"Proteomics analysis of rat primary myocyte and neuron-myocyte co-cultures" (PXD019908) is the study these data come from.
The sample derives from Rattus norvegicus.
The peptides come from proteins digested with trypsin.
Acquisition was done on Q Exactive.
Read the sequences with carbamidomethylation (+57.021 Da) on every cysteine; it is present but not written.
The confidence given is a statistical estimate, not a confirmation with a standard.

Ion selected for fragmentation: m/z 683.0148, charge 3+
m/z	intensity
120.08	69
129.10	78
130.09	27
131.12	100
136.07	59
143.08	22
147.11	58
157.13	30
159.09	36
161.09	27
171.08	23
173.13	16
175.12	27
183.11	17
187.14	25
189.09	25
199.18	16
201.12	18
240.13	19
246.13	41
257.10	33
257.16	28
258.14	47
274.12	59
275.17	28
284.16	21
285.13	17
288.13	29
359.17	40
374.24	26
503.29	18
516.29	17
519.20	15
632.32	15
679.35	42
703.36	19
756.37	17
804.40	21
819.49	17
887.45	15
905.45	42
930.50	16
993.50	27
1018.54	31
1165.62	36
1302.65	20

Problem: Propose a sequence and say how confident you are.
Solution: LCTWAIHFLTTAEEVQK (99%)

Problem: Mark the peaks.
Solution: 129.10 (y1-18); 120.08 (immonium F); 274.12 (b2); 147.11 (y1); 258.14 (y2-17); 905.45 (y8); 246.13 (a2); 159.09 (immonium W); 1165.62 (y10); 1018.54 (y9); 288.13 (internal-TW); 275.17 (y2); 257.16 (y2-18); 130.09 (y1-17); 374.24 (y3); 804.40 (y7); 1302.65 (y11); 703.36 (y6); 503.29 (y4); 285.13 (internal-HF); 887.45 (y15^2); 632.32 (y5)